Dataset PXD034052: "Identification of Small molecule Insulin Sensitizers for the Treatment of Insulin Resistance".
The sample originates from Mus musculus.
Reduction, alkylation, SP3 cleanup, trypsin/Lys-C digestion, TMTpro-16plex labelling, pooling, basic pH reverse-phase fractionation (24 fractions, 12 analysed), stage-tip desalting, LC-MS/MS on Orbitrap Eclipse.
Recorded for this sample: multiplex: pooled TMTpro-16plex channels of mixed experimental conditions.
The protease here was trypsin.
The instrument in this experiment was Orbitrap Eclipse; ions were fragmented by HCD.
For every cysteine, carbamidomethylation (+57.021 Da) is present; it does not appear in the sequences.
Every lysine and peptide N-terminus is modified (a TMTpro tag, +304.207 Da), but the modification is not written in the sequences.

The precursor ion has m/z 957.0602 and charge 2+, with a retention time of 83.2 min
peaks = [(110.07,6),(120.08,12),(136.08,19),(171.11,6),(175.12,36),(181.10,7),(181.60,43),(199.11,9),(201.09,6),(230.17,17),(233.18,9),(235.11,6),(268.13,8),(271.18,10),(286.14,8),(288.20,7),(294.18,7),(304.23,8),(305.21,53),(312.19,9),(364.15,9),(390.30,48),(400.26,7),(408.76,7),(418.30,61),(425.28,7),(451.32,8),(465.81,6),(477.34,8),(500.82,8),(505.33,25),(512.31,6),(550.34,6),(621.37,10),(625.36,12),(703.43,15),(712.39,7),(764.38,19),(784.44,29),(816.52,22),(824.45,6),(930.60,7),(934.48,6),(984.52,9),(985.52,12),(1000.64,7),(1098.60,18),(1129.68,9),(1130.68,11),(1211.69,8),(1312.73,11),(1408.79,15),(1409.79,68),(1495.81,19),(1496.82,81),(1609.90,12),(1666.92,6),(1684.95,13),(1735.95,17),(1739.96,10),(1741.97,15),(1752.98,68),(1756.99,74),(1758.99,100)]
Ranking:
1) ISPTLLAEYAYVLR (prob. 0.99)
Modified residues: only the fixed ones
Elemental formula: C84[13C]7H146N18[15N]2O24
Explained intensity: 40%
Bonds covered: 11 of 13
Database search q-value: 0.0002
Source protein: tRNA (guanine-N(7)-)-methyltransferase (Mettl1, Q9Z120)
Peptide ends: one end was not made by the enzyme
Order not fixed by the main ion series: P3-T4, Y11-V12
Interpreted peaks: y_1+ = 175.12; y_2+ = 288.20; y_4+ = 550.34; y_5+ = 621.37; y_6+ = 784.44; y_8+ = 984.52; y_12+ = 1408.79; y_13+ = 1495.81; b_1+ = 418.30; b_2+ = 505.33; b_4+ = 703.43; b_5+ = 816.52; b_7+ = 1000.64; b_8+ = 1129.68; y_2-NH3+ = 271.18; a_1+ = 390.30; a_2+ = 477.34; int. SPT-H2O = 268.13; int. SPT = 286.14; int. PTL-H2O = 294.18; int. PTL = 312.19; int. AEY = 364.15; int. PTLL = 425.28; int. PTLLAE = 625.36; imm(Y) = 136.08; tag ion = 305.21; b_8+ M+1 = 1130.68